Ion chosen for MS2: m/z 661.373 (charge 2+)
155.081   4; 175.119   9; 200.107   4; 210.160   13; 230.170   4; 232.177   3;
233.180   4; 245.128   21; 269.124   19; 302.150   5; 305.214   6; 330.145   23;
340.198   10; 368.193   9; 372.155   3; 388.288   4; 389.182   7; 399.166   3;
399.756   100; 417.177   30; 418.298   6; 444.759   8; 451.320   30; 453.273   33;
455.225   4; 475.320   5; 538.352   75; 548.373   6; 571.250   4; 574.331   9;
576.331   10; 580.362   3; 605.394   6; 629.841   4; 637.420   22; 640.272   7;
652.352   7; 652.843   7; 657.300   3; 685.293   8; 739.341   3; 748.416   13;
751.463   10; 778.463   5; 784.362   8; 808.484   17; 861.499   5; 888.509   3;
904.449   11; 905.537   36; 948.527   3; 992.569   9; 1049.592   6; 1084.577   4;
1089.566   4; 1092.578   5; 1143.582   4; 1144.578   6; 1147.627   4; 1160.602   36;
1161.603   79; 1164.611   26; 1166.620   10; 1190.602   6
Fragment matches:
y1 175.119
cleaved tag 305.214
b1 418.298
y5 574.331
b4 748.416
b5 861.499
y8 904.449
b6 948.527
b8 1147.627
First choice: [+304.2071]-LSNELSQAR, probability 55%
Measured neutral mass: 1320.731 Da

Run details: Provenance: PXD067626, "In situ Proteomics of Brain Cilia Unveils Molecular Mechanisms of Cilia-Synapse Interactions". Organism(s): Mus musculus. Sample details: extract: streptavidin-enriched biotinylated proteins; fraction: fraction 4. Digested with trypsin. Fragmentation technique: HCD.